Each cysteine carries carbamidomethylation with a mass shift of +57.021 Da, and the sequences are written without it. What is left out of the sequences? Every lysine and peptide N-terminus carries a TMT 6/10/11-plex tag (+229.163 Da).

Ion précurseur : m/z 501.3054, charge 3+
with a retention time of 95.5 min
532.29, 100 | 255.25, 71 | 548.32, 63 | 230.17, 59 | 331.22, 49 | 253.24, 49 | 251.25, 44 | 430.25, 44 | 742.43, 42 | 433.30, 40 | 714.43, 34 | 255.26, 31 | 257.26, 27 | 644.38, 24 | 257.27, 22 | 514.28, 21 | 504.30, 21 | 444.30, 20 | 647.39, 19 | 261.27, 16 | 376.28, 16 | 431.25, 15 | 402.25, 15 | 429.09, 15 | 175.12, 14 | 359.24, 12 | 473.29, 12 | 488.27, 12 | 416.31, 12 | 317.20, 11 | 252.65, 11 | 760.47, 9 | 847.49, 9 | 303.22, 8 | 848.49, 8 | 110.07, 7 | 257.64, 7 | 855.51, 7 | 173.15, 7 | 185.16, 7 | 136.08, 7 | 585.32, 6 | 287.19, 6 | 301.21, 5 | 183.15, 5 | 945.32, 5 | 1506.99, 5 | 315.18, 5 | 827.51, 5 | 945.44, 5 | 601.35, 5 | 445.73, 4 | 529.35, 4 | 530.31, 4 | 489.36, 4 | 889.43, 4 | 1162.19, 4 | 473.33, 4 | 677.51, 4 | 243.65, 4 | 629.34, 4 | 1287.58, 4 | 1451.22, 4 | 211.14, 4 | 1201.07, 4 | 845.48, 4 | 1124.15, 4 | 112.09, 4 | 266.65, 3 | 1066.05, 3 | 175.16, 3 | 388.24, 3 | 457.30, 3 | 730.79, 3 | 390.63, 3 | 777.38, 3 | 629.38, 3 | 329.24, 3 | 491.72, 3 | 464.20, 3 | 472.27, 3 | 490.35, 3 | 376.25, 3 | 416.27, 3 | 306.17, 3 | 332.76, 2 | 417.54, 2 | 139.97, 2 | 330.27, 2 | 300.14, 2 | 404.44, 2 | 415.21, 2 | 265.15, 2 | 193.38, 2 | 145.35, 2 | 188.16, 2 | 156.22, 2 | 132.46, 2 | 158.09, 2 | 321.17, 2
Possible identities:
* SNTPILVDGK | 0.99
Modified residues: only the fixed ones
Theoretical neutral mass: 1500.8917 Da
Precursor mass error: +1.8 ppm
Intensity explained: 39%
Backbone bonds with an ion: 9 of 9
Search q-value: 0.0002
From protein: Glucose-6-phosphate isomerase (A0A3Q2G2P3)
Location: 106-115
Taxon: Cyprinodon variegatus
Stretches of unproven order: none
Peak identities:
230.17	tag ion
317.20	b1
376.28	y1
416.27	y2-17
431.25	b2
433.30	y2
504.30	a3
514.28	b3-18
530.31	y3-18
532.29	b3
548.32	y3
601.35	a4
629.34	b4
629.38	y4-18
647.39	y4
714.43	a5
742.43	b5
760.47	y5
827.51	a6
855.51	b6

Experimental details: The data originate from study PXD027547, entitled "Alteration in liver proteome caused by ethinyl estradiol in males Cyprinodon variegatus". The sample under study is from Cyprinodon variegatus. Sample conditions: run type: fraction series; material: liver; sex: male; TMT mix: 5 ethinyl estradiol 100 ng/L pools and 5 solvent control (DMSO) pools; time: 7 days exposure. Digestion of the proteins employed trypsin. Run on LTQ Orbitrap Elite.